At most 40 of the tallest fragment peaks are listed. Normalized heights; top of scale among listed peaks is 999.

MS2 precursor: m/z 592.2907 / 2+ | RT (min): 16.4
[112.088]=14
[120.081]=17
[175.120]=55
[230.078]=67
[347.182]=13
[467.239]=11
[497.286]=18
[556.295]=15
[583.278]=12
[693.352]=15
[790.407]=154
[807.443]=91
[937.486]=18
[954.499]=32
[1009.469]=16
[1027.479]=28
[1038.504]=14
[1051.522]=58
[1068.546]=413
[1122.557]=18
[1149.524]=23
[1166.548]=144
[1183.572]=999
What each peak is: 175.120: y1, 807.443: y6, 954.499: y7, 1068.546: y8, 230.078: b2, 1009.469: b8, 556.295: y4-NH3, 693.352: y5-NH3, 347.182: y5-NH3^2, 790.407: y6-NH3, 937.486: y7-NH3, 1051.522: y8-NH3, 583.278: parent-H2O^2, 1183.572: parent, 112.088: imm R-NH3, 120.081: imm F
Top candidate: DNFPHNQRR (confidence 0.99)
Modified residues: none
Monoisotopic mass: 1182.5643 Da
Explained intensity: 89%
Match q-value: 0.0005
Protein: Translin-associated protein X (TSNAX, Q99598)
Location: 16-24
Organism: Homo sapiens
Residues the ladder does not order: P4-R8

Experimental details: Origin (species): Homo sapiens. Protease: none. The experiment used orbitrap as its mass spectrometer.